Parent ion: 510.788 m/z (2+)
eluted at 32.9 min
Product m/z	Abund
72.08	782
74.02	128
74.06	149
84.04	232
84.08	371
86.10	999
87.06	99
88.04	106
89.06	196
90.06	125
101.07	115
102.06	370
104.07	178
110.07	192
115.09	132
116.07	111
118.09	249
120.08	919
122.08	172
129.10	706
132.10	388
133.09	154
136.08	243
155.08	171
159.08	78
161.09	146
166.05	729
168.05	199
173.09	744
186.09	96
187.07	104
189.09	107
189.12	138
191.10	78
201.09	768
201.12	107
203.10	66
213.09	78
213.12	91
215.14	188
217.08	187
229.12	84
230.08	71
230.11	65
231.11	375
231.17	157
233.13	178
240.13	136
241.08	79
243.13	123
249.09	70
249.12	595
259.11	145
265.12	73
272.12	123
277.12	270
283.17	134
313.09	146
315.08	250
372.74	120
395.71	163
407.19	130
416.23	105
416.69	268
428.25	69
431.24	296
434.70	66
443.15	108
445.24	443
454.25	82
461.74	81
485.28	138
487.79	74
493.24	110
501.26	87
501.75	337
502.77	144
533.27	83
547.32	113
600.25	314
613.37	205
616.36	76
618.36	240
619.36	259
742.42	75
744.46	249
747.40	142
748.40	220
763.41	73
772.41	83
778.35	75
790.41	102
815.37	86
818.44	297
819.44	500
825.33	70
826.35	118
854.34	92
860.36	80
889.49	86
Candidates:
#1 FEKQKEVI: confident
Monoisotopic mass: 1019.5651 Da
Explained intensity: 34%
Cleavages seen: 5 of 7
From protein: Transforming acidic coiled-coil-containing protein 3 (TACC3, Q9Y6A5)
Peak labels: immonium L/I (86.10) | immonium F (120.08) | immonium V (72.08) | a2 (249.12) | b7++ (445.24) | y1 (132.10) | immonium K-NH3 (84.08) | immonium E (102.06) | b2 (277.12) | y6 (744.46) | immonium E-H2O (84.04) | b6++ (395.71) | y2 (231.17) | b2-H2O (259.11) | internal QKEV (485.28) | y6++ (372.74) | immonium Q (101.07) | b6 (790.41) | b7 (889.49) | b6-H2O (772.41) | b4 (533.27) | y5 (616.36) | y7-H2O++ (428.25)

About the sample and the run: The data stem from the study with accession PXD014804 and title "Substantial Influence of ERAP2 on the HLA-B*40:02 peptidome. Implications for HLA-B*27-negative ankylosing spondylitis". Origin (species): Homo sapiens. Experimental condition: strain: HMy2.C1R transfected with HLA-B*40:02; material: B lymphoblastoid cells; extract: HLA class I-bound peptides (W6/32 immunoaffinity, acid elution). The peptides were measured without protease digestion. Precursors were fragmented using HCD; instrument: Q Exactive.